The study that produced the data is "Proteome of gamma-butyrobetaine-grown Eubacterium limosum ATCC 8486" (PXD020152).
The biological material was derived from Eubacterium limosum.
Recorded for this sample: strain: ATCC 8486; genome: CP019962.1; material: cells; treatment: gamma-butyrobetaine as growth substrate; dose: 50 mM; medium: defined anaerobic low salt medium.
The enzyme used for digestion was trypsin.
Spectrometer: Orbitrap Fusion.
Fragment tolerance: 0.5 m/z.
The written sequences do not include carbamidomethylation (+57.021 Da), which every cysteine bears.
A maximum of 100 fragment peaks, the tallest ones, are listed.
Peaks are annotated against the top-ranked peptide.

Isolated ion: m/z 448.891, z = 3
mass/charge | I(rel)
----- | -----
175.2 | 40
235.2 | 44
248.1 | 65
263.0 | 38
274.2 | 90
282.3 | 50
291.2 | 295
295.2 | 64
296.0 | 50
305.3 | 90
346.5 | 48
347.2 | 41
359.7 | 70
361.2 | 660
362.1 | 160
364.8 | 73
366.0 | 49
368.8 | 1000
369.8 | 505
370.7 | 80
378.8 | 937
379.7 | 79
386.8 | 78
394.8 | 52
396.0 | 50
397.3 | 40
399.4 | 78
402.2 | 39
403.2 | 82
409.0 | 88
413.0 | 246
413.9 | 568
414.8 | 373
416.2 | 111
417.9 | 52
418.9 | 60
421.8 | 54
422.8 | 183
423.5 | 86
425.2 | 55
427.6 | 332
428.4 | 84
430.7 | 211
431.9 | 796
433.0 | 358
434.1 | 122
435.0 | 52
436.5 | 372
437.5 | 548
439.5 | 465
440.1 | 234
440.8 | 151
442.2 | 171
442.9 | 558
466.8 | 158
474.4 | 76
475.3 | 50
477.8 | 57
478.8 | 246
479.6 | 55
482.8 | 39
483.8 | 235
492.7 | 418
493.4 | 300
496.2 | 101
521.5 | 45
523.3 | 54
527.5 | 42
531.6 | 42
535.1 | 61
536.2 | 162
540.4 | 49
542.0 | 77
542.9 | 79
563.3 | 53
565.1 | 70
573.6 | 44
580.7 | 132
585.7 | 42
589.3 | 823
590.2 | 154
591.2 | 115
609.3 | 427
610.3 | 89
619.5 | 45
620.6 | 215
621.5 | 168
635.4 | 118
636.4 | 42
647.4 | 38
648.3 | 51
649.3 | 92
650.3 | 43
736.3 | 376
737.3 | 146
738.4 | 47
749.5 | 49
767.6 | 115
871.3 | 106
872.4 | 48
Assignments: {"y1": 175.2, "y2": 274.2, "y3": 361.2, "y4": 474.4, "y5": 589.3, "y6": 736.3, "y6^2": 368.8, "b5": 496.2, "b6": 609.3, "b6^2": 305.3, "b7^2": 378.8, "b8": 871.3, "b8^2": 436.5, "b9^2": 492.7, "b10^2": 536.2, "b9-H2O^2": 483.8, "precursor-H2O^3": 442.9, "y3+i": 362.1, "y5+i": 590.2, "b6+i": 610.3, "y6+i": 737.3, "b8+i": 872.4}
Top hit: AHADTLM[+15.9949]DLSVR
Probability: 60%
Could also be: AHADTIM[+15.9949]DLSVR 35%
I/L variants: identical fragment masses.